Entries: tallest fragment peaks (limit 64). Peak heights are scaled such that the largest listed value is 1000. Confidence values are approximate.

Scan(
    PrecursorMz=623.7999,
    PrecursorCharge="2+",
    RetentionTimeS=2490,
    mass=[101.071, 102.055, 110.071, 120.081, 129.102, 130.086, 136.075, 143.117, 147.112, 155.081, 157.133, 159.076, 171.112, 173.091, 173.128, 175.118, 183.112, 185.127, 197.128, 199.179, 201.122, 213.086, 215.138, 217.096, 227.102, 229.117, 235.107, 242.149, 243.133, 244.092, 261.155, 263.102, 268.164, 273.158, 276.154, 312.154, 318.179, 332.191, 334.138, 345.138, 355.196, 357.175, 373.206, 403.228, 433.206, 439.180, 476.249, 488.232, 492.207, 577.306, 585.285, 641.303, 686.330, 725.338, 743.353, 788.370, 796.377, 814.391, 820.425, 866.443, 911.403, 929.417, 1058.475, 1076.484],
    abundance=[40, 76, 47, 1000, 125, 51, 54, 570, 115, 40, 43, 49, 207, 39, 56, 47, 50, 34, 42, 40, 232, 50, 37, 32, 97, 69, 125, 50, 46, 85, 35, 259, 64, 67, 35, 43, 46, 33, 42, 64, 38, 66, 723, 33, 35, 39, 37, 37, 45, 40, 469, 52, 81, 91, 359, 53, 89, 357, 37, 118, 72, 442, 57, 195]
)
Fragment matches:
- 147.112: y1
- 276.154: y2
- 373.206: y3
- 488.232: y4
- 585.285: y5
- 686.330: y6
- 743.353: y7
- 814.391: y8
- 929.417: y9
- 1076.484: y10
- 171.112: b2
- 318.179: b3
- 433.206: b4
- 129.102: y1-H2O
- 130.086: y1-NH3
- 355.196: y3-H2O
- 725.338: y7-H2O
- 796.377: y8-H2O
- 911.403: y9-H2O
- 1058.475: y10-H2O
- 143.117: a2
- 159.076: GT internal
- 213.086: PD internal
- 227.102: PE internal
- 235.107: FD-CO internal
- 244.092: DAG internal
- 263.102: FD internal
- 334.138: FDA internal
- 345.138: DAGT internal
- 439.180: PDPE internal
- 102.055: imm E
- 120.081: imm F
Possible peptides:
1. GLFDAGTPDPEK	99%
Modifications: none | Elemental formula: C55H83N13O20 | Theoretical neutral mass: 1245.5877 Da | Matched intensity: 78% | Bond coverage: 10 of 11 | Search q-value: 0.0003 | Protein match: Uncharacterized protein LOC116297541 (LOC116297541, A0A6P8I287) | Measured neutral mass: 1245.585 Da | Cleavage: one end was not made by the enzyme | Residues the ladder does not order: G1-L2

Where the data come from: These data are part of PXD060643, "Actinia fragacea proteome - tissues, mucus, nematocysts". Material from Actinia fragacea was analysed. The sample: extract: SDT buffer protein extract, trypsin digest. Digestion enzyme: trypsin. Run on Q Exactive HF, fragmented with HCD.